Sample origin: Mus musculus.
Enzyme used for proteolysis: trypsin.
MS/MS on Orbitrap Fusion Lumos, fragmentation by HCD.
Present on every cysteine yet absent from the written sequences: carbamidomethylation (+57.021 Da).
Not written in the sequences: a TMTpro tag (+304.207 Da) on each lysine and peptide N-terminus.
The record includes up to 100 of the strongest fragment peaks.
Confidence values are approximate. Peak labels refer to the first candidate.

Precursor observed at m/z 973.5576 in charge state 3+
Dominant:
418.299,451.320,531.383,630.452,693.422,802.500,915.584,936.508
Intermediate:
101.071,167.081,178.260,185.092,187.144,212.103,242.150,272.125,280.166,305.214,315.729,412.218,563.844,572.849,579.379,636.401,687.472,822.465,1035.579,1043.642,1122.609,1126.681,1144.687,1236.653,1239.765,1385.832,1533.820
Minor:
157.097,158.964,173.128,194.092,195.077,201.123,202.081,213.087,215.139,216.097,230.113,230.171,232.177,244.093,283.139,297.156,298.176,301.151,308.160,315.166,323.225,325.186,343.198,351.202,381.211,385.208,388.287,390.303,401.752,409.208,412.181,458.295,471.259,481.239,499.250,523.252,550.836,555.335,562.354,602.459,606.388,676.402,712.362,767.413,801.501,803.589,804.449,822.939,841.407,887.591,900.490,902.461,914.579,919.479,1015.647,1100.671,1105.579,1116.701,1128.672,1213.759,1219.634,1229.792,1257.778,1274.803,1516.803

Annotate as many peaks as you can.
451.320 y1, 579.379 y2, 636.401 y3, 693.422 y4, 822.465 y5, 936.508 y6, 1035.579 y7, 1122.609 y8, 1236.653 y9, 1533.820 y12, 767.413 y12²⁺, 418.299 b1, 531.383 b2, 630.452 b3, 687.472 b4, 802.500 b5, 915.584 b6, 1043.642 b7, 1144.687 b8, 1257.778 b9, 1385.832 b10, 562.354 y2-NH3, 676.402 y4-NH3, 804.449 y5-H2O, 919.479 y6-NH3, 1105.579 y8-NH3, 1219.634 y9-NH3, 1516.803 y12-NH3, 1126.681 b8-H2O, 1239.765 b9-H2O, 390.303 a1, 602.459 a3, 887.591 a6, 1015.647 a7, 1116.701 a8, 157.097 int VG, 167.081 int PS-H2O, 173.128 int SL-CO, 185.092 int PS, 187.144 int TI-CO, 201.123 int SL, 202.081 int NS, 212.103 int QT-H2O, 215.139 int TI, 216.097 int NE-CO, 230.113 int QT, 242.150 int IQ, 244.093 int NE, 272.125 int VGD, 280.166 int PSL-H2O, 283.139 int NSV-H2O, 297.156 int SLN-H2O, 298.176 int PSL, 301.151 int NSV, 315.166 int SLN, 325.186 int IQT-H2O, 343.198 int IQT, 385.208 int LVGD, 412.218 int PSLN, 471.259 int QTIQ, 499.250 int PSLNS, 101.071 immonium Q, 305.214 whole tag

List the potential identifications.
LLVGDIQTIQPSLNSVNEGGQK
Conf.: 99%

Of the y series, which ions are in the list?
y1, y2, y3, y4, y5, y6, y7, y8, y9 and y12.

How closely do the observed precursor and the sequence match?
The error is +4.8 ppm, given a calculated m/z of 973.5529.

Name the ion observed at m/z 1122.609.
Peak at m/z 1122.609, assigned y8: the last 8 residues (SVNEGGQK), charge 1+.

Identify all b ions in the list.
b1, b2, b3, b4, b5, b6, b7, b8, b9 and b10.